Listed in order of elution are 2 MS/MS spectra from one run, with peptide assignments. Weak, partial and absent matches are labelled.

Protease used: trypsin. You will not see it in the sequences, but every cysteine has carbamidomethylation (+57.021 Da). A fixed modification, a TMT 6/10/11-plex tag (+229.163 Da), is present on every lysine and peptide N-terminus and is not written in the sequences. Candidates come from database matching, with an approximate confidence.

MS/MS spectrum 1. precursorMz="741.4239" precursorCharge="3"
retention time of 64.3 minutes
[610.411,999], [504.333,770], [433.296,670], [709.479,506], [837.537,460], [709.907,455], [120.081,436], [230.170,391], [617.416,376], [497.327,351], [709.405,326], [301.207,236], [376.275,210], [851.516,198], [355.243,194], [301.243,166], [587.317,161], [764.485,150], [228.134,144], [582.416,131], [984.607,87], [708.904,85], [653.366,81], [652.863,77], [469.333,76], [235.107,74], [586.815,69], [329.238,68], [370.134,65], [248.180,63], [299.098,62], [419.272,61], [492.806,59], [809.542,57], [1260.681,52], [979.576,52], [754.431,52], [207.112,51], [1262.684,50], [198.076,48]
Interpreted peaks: 376.275 y1 +K, 433.296 y2 +G, 504.333 y3 +A, 617.416 y4 +I, 764.485 y5 +F, 851.516 y6 +S, 979.576 y8 +GA, 301.207 b1 +A, 497.327 b3 +PV, 610.411 b4 +I, 709.479 b5 +V, 837.537 b6 +Q, 984.607 b7 +F, 469.333 a3, 582.416 a4, 809.542 a6, 207.112 int(FS-CO), 228.134 int(VQ), 235.107 int(FS), 120.081 imm. F, 230.170 tag ion
Potential peptides:
1. APVIVQFSN[Deamidated]GGASFIAGK (probable, 95%)
Matched intensity: 75%
Observed mass: 2221.250 Da

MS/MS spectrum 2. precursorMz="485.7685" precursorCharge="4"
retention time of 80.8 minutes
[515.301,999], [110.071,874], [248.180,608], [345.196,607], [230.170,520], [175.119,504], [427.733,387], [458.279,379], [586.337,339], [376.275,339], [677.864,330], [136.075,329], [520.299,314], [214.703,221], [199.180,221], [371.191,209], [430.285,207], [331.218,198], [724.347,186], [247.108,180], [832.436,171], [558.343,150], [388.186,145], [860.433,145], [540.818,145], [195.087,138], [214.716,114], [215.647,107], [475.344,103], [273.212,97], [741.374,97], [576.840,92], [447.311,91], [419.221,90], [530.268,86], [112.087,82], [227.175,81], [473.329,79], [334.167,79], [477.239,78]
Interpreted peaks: 175.119 y1 +R, 331.218 y2 +R, 741.374 y6, 371.191 y6++, 427.733 y7++ +I, 540.818 y9++ +II, 677.864 y11++ +Q[Ammonia-loss]Y, 345.196 b1 +D, 458.279 b2 +I, 515.301 b3 +G, 586.337 b4 +A, 860.433 b6 +Q[Ammonia-loss]Y, 530.268 y4-NH3, 334.167 y5-NH3++, 724.347 y6-NH3, 419.221 y7-NH3++, 430.285 a2, 558.343 a4, 832.436 a6, 195.087 int(GH), 199.180 int(II-CO), 227.175 int(II), 388.186 int(Q[Ammonia-loss]YI), 110.071 imm. H, 112.087 imm. R-NH3, 136.075 imm. Y, 230.170 tag ion
Potential peptides:
1. DIGAQ[Ammonia-loss]YIIIGHSERR (likely, 75%)
Observed mass: 1939.045 Da